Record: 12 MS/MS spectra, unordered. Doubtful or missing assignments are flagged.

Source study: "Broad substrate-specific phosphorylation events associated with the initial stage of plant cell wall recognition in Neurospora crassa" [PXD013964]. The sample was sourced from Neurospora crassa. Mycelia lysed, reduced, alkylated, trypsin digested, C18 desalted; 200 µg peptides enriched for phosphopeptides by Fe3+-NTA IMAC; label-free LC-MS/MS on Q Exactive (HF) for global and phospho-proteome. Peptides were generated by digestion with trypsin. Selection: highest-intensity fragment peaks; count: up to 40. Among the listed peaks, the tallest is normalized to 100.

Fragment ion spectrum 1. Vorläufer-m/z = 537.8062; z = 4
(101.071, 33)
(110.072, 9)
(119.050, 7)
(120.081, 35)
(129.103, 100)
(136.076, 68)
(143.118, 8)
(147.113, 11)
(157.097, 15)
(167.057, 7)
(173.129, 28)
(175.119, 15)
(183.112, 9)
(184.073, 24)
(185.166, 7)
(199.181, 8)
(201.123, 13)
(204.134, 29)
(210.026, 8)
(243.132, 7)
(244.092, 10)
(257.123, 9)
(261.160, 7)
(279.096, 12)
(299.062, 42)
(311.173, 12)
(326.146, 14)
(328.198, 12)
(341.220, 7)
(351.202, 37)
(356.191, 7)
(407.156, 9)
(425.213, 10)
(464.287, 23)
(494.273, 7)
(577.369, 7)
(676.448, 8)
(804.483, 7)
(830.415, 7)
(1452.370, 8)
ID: GVAGAGVLSIYDQLQVLLFGK (confidence 90%)
Explained intensity: 70%
Backbone bonds with an ion: 7 of 20
Peak identities: 101.071 [imm. Q], 120.081 [imm. F], 129.103 [a2], 136.076 [imm. Y], 147.113 [y1], 157.097 [b2], 173.129 [int(LS-CO)], 183.112 [int(LS-H2O)], 201.123 [int(LS)], 204.134 [y2], 244.092 [int(DQ)], 257.123 [int(AGAG)], 261.160 [int(LF)], 279.096 [int(YD)], 328.198 [a5], 341.220 [int(LQV)], 351.202 [y3], 356.191 [b5], 407.156 [int(YDQ)], 464.287 [y4], 494.273 [b7-H2O], 577.369 [y5]

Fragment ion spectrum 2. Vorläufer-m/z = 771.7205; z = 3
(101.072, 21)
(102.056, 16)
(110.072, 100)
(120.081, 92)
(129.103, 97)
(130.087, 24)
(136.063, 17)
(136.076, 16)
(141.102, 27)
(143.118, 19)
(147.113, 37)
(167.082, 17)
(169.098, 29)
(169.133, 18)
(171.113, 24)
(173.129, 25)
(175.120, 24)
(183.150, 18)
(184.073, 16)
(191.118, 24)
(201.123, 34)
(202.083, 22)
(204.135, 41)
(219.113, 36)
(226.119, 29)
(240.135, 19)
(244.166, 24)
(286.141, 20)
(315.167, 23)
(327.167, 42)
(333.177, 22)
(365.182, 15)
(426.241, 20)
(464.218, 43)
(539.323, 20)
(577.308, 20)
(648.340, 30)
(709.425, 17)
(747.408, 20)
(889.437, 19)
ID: VTGSVIGIDLGTTNS[+79.9663]AVAIMEGK (confidence 40%) or VTGS[+79.9663]VIGIDLGTTNSAVAIMEGK (confidence 25%) or VTGSVIGIDLGTT[+79.9663]NSAVAIMEGK (confidence 15%) or VTGSVIGIDLGT[+79.9663]TNSAVAIMEGK (confidence 10%)
These differ only in where the modification sits.
Peak identities (first sequence): 102.056 [imm. E], 129.103 [y1-H2O], 130.087 [y1-NH3], 147.113 [y1], 173.129 [a2], 201.123 [b2], 204.135 [y2], 240.135 [b3-H2O], 286.141 [int(GID)], 315.167 [y3-H2O], 327.167 [b4-H2O], 333.177 [y3], 464.218 [y4], 539.323 [b6-H2O], 577.308 [y5], 648.340 [y6], 709.425 [b8-H2O], 747.408 [y7]

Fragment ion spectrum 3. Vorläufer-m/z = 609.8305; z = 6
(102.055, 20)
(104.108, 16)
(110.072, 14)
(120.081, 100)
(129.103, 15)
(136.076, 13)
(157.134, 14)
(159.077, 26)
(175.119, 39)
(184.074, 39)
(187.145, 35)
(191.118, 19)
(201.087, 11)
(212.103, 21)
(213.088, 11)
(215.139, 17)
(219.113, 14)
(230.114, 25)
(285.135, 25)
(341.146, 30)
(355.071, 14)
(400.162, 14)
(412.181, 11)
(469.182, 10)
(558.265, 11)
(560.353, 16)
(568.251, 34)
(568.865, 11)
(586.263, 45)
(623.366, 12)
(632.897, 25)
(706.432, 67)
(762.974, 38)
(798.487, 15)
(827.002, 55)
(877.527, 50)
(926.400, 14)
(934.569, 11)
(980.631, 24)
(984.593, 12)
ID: FHDSVPGGEAAFASALETLTGALFQRPPLISAVKR (confidence 90%)
Explained intensity: 85%
Backbone bonds with an ion: 15 of 34
Peak identities: 102.055 [imm. E], 110.072 [imm. H], 120.081 [imm. F], 159.077 [int(AS)], 175.119 [y1], 187.145 [int(TL-CO)], 191.118 [int(AF-CO)], 201.087 [int(EA)], 212.103 [int(PGG)], 215.139 [int(TL)], 219.113 [int(AF)], 230.114 [int(ASA)], 285.135 [b2], 341.146 [int(PGGE)], 400.162 [b3], 412.181 [int(PGGEA)], 469.182 [b4-H2O], 558.265 [a5], 560.353 [y5], 568.251 [b5-H2O], 568.865 [y10^2], 586.263 [b5], 632.897 [y11^2], 706.432 [y12^2], 762.974 [y13^2], 798.487 [y14^2], 827.002 [y15^2], 877.527 [y16^2], 926.400 [b9], 980.631 [y9], 984.593 [y18^2]

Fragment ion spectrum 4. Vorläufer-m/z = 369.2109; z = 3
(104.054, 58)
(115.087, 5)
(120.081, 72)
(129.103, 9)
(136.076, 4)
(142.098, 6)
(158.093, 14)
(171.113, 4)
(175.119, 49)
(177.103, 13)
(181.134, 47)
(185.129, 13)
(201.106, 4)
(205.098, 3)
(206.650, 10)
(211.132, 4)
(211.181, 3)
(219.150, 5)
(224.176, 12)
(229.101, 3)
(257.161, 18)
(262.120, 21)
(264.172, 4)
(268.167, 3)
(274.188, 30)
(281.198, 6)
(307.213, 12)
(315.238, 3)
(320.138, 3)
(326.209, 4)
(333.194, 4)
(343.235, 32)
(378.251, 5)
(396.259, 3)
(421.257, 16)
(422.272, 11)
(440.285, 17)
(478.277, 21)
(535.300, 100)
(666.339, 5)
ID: KITPMGGFVR (confidence 99%)
Explained intensity: 76%
Backbone bonds with an ion: 7 of 9
Peak identities: 104.054 [imm. M], 120.081 [imm. F], 158.093 [y1-NH3], 175.119 [y1], 177.103 [int(GF-CO)], 201.106 [int(PM-CO)], 205.098 [int(GF)], 211.132 [y3^2], 224.176 [b2-H2O], 229.101 [int(PM)], 257.161 [y2-NH3], 262.120 [int(GGF)], 274.188 [y2], 315.238 [a3], 326.209 [b3-NH3], 343.235 [b3], 421.257 [y3], 440.285 [b4], 478.277 [y4], 535.300 [y5], 666.339 [y6]

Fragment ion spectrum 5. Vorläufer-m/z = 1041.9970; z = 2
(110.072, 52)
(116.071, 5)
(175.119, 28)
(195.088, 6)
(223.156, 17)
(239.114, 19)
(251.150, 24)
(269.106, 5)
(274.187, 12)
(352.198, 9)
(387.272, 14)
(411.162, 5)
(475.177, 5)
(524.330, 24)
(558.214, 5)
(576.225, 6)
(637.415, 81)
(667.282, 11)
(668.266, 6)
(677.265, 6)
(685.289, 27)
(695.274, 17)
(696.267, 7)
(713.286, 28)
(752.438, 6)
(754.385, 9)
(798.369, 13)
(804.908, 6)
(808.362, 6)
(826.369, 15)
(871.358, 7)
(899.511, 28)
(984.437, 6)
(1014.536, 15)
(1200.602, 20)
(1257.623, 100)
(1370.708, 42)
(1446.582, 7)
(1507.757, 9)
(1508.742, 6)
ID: STNGDTHLGGEDFDIHLVR (confidence 99%)
Explained intensity: 91%
Backbone bonds with an ion: 13 of 18
Peak identities: 110.072 [imm. H], 175.119 [y1], 223.156 [int(HL-CO)], 239.114 [int(TH)], 251.150 [int(HL)], 274.187 [y2], 352.198 [int(THL)], 387.272 [y3], 411.162 [int(GDTH)], 475.177 [b5], 524.330 [y4], 558.214 [b6-H2O], 576.225 [b6], 637.415 [y5], 685.289 [a7], 695.274 [b7-H2O], 713.286 [b7], 752.438 [y6], 754.385 [y13^2], 798.369 [a8], 804.908 [y14^2], 808.362 [b8-H2O], 826.369 [b8], 899.511 [y7], 1014.536 [y8], 1200.602 [y10], 1257.623 [y11], 1370.708 [y12], 1446.582 [b14], 1507.757 [y13]

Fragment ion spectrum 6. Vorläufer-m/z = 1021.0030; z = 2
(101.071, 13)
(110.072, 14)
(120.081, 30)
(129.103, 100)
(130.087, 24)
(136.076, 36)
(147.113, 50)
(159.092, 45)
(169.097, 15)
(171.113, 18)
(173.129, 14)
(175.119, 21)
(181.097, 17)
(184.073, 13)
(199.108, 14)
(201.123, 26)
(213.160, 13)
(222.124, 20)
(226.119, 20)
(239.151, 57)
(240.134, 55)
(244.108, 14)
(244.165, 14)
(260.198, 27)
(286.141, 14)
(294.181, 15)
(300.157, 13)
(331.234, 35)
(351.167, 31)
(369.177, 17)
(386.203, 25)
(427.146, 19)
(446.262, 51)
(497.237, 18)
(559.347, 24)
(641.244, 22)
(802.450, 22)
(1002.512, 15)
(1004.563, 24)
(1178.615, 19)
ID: QKEQFSDGVGYGWIDALK (confidence 90%)
Explained intensity: 65%
Backbone bonds with an ion: 8 of 17
Peak identities: 101.071 [a1], 120.081 [imm. F], 129.103 [y1-H2O], 130.087 [y1-NH3], 136.076 [imm. Y], 147.113 [y1], 159.092 [imm. W], 239.151 [b2-H2O], 240.134 [b2-NH3], 244.108 [int(GW)], 260.198 [y2], 300.157 [int(IDA)], 331.234 [y3], 369.177 [b3-NH3], 386.203 [b3], 446.262 [y4], 497.237 [b4-NH3], 559.347 [y5], 802.450 [y7], 1178.615 [y11]

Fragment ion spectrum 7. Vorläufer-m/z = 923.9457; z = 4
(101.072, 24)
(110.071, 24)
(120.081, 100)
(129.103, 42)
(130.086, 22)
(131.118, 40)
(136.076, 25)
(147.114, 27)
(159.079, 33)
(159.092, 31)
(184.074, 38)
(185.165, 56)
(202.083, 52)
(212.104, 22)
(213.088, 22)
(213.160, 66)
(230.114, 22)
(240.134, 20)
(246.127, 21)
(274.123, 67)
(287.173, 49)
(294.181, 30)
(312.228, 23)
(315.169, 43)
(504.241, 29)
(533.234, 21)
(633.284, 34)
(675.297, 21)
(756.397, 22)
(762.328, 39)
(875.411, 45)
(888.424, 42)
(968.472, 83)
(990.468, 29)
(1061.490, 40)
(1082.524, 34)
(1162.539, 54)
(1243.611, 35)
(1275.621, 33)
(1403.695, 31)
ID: VIVLNNEEQGMVTQWQNLFYDDRYSHTHQK (confidence 60%)
Peak identities: 101.072 [imm. Q], 110.071 [imm. H], 120.081 [imm. F], 129.103 [y1-H2O], 130.086 [y1-NH3], 136.076 [imm. Y], 147.114 [y1], 159.092 [imm. W], 185.165 [a2], 213.160 [b2], 312.228 [b3]

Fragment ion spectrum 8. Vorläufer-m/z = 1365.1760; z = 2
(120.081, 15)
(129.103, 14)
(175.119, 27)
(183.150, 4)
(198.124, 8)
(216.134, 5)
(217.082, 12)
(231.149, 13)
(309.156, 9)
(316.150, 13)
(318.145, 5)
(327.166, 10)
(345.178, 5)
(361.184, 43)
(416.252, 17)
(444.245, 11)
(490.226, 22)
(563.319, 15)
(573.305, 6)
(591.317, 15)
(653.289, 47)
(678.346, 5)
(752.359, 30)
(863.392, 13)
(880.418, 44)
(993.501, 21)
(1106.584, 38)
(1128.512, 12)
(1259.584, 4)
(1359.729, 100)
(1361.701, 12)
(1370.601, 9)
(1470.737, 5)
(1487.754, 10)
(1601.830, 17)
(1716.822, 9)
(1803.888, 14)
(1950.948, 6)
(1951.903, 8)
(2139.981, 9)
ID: KSEVFSTFSDNQPGVLIQVYEGER (confidence 99%)
Explained intensity: 84%
Backbone bonds with an ion: 17 of 23
Peak identities: 120.081 [imm. F], 175.119 [y1], 198.124 [b2-H2O], 216.134 [b2], 217.082 [int(SE)], 316.150 [int(SEV)], 327.166 [b3-H2O], 345.178 [b3], 361.184 [y3], 416.252 [a4], 444.245 [b4], 490.226 [y4], 563.319 [a5], 573.305 [b5-H2O], 591.317 [b5], 653.289 [y5], 678.346 [b6], 752.359 [y6], 863.392 [y7-NH3], 880.418 [y7], 993.501 [y8], 1106.584 [y9], 1128.512 [b10], 1359.729 [y12], 1601.830 [y14], 1803.888 [y16], 1950.948 [y17]

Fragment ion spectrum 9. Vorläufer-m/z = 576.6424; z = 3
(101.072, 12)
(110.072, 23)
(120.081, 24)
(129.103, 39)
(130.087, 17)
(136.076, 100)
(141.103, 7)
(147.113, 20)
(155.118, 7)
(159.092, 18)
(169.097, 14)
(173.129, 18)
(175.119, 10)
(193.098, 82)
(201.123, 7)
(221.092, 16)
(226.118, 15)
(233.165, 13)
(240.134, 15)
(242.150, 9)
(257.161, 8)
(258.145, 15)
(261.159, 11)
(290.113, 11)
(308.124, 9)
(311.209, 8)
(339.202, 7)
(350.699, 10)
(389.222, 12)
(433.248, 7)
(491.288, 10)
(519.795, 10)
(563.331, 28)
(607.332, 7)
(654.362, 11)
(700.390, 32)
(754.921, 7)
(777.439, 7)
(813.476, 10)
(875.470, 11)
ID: GYSLYLRPTMIGTQK (confidence 90%)
Explained intensity: 55%
Backbone bonds with an ion: 6 of 14
Peak identities: 101.072 [imm. Q], 129.103 [y1-H2O], 130.087 [y1-NH3], 136.076 [imm. Y], 147.113 [y1], 173.129 [int(SL-CO)], 193.098 [a2], 201.123 [int(SL)], 221.092 [b2], 257.161 [y2-H2O], 258.145 [y2-NH3], 290.113 [b3-H2O], 308.124 [b3], 433.248 [y4], 654.362 [y11^2], 875.470 [y8]

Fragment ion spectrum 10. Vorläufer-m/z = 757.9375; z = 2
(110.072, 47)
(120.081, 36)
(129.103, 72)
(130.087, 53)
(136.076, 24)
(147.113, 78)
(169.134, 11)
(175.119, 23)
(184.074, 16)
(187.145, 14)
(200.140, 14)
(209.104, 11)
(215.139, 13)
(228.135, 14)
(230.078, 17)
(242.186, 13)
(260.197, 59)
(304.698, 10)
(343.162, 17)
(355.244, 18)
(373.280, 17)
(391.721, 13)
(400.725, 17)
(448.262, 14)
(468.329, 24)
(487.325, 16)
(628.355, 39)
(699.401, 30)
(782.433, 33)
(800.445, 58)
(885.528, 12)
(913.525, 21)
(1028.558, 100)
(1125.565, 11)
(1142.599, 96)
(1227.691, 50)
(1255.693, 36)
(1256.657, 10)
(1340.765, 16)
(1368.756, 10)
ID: RVVIC[+57.0215]ATIDNLLK (confidence 99%)
Explained intensity: 84%
Backbone bonds with an ion: 10 of 12
Peak identities: 129.103 [y1-H2O], 130.087 [y1-NH3], 147.113 [y1], 187.145 [int(TI-CO)], 200.140 [int(NL-CO)], 215.139 [int(TI)], 228.135 [int(NL)], 230.078 [int(DN)], 242.186 [y2-H2O], 260.197 [y2], 343.162 [int(IDN)], 355.244 [b3], 373.280 [y3], 391.721 [b7-H2O^2], 400.725 [b7^2], 448.262 [b8-H2O^2], 468.329 [b4], 487.325 [y4], 628.355 [b5], 699.401 [b6], 782.433 [b7-H2O], 800.445 [b7], 885.528 [a8], 913.525 [b8], 1028.558 [b9], 1125.565 [b10-NH3], 1142.599 [b10], 1227.691 [a11], 1255.693 [b11], 1340.765 [y12-H2O], 1368.756 [b12]

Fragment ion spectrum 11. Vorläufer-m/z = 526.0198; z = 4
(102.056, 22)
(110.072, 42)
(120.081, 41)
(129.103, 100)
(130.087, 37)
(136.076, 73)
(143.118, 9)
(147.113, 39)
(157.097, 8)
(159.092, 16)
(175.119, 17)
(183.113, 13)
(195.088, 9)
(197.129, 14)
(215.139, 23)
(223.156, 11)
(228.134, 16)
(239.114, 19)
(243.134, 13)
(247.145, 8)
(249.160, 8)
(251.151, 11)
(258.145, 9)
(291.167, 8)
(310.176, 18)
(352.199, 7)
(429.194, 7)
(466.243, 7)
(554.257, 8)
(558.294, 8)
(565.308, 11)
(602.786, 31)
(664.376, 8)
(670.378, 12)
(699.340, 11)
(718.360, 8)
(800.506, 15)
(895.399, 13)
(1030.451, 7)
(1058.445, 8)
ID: IKEGIELNPYDRDTFYK (confidence 90%)
Explained intensity: 52%
Backbone bonds with an ion: 6 of 16
Peak identities: 102.056 [imm. E], 120.081 [imm. F], 129.103 [y1-H2O], 130.087 [y1-NH3], 136.076 [imm. Y], 147.113 [y1], 310.176 [y2], 554.257 [y8^2], 558.294 [y4], 602.786 [y9^2], 670.378 [b6]

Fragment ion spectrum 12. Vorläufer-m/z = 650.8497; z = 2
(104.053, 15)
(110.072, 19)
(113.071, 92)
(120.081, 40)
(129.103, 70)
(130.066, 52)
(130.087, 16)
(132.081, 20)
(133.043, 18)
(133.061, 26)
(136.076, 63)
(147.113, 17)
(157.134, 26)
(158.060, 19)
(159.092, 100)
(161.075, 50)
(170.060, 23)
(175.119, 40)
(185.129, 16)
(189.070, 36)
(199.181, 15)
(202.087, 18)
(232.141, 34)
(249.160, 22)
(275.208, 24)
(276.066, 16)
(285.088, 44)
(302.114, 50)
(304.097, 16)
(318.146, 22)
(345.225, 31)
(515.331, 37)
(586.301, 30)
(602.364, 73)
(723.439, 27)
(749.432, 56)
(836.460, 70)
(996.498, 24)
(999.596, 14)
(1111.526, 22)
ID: WDYIFSTIKK (confidence 90%)
Explained intensity: 30%
Backbone bonds with an ion: 4 of 9
Peak identities: 120.081 [imm. F], 129.103 [y1-H2O], 130.087 [y1-NH3], 136.076 [imm. Y], 147.113 [y1], 159.092 [imm. W], 275.208 [y2], 302.114 [b2], 723.439 [y6], 999.596 [y8]